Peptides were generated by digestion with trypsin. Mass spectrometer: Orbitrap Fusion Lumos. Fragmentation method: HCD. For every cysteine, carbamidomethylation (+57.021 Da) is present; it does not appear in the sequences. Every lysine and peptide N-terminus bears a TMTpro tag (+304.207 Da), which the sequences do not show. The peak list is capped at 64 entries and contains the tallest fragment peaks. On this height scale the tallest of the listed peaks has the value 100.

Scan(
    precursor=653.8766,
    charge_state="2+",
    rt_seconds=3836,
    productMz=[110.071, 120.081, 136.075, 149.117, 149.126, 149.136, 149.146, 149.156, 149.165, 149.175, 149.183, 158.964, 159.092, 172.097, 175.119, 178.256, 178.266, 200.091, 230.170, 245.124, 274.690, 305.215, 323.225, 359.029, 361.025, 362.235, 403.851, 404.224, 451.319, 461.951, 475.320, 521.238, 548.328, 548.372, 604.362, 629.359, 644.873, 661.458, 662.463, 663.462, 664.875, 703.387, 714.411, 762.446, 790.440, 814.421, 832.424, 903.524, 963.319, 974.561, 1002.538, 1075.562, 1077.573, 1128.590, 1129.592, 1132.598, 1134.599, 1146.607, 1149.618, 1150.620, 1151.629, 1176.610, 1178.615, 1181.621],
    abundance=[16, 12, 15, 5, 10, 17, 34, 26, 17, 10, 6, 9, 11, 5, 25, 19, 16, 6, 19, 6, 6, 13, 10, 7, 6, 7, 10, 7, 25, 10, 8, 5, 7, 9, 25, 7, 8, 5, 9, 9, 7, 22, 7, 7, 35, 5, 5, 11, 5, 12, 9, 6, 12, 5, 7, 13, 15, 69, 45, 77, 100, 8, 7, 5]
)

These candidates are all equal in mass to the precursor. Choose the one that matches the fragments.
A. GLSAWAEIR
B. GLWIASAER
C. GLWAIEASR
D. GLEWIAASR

It's D: GLEWIAASR.

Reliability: firm, 99%
Assignments:
* 790.440 = b4
* 175.119 = y1
* 604.362 = b3
* 703.387 = y6
* 305.215 = cleaved tag
* 974.561 = b6
* 903.524 = b5
* 159.092 = imm. W
* 475.320 = b2
* 644.873 = p-H2O++
* 762.446 = a4
* 404.224 = y4
* 362.235 = b1
* 245.124 = y2-NH3
* 832.424 = y7
* 814.421 = y7-H2O